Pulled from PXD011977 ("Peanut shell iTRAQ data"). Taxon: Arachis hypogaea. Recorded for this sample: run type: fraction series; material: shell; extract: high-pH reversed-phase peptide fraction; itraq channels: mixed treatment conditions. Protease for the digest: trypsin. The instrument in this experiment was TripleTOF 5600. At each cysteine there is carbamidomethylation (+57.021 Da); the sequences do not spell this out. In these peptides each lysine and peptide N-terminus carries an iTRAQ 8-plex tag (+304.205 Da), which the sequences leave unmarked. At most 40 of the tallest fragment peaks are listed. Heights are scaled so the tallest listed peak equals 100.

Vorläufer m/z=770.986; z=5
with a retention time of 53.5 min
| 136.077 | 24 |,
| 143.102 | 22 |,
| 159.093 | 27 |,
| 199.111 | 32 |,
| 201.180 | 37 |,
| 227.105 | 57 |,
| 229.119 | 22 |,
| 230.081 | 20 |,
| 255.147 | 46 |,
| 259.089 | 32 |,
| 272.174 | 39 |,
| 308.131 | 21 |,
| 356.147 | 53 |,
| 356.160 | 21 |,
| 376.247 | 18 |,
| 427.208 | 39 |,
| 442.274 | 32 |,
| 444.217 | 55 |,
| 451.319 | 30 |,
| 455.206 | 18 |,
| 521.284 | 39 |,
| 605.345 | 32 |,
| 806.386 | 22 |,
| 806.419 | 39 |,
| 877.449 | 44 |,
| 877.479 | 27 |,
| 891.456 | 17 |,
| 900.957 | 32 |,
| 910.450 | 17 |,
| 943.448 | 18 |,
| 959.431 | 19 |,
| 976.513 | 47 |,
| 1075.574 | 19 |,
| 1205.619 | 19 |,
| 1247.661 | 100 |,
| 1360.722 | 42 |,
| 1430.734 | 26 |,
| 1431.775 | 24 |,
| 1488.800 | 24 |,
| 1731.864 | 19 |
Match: TDSRPSIAN[+0.9840]LAGENSFIDNLPEEVVANSYGLPR
Assignment confidence: 80%
Observed mass: 3849.894 Da
Peak assignments: {"1247.661": "b9", "356.147": "PEE internal", "976.513": "y9", "255.147": "y2-NH3", "877.449": "y8", "1360.722": "b10", "806.419": "y7", "272.174": "y2", "521.284": "b2", "442.274": "y4", "900.957": "b15-H2O²⁺", "605.345": "y5", "1430.734": "y13", "136.077": "imm. Y", "1431.775": "b11", "1488.800": "b12", "229.119": "N[+0.9840]L internal", "1731.864": "b14", "1075.574": "y10"}